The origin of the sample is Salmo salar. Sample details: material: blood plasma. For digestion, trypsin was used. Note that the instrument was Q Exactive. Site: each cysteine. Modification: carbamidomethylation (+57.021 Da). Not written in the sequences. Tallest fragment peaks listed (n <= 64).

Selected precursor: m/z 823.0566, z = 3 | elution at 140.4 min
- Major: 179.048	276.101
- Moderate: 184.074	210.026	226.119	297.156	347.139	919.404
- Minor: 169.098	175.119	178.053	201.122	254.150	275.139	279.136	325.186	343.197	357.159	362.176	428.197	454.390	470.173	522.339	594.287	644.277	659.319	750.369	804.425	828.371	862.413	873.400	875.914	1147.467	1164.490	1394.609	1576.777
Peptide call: MPQASFQEMGGMVDKIVATVAPC [high, 90%]
Mods: only the fixed ones; Monoisotopic mass: 2466.1415 Da; Share of listed intensity explained: 77%; Backbone bonds with an ion: 9 of 22; Protein: Albumin 1 (alb1, P21848); Position in protein: 241-263; Taxon: Salmo salar; Measured neutral mass: 2466.148 Da; Specificity: one end was not made by the enzyme; Stretches of unproven order: M1-Q3, S5-E8, M9-G11, M12-V13, D14-I16, V17-V20
Peak labels: 179.048 y1, 276.101 y2, 347.139 y3, 357.159 b3, 428.197 b4, 919.404 b8, 1164.490 b11, 1394.609 b13, 875.914 b16^2+, 644.277 b6-18, 1147.467 b11-17, 169.098 int AP, 201.122 int TV, 226.119 int PQ, 297.156 int PQA, 343.197 int VDK, 659.319 int PQASFQ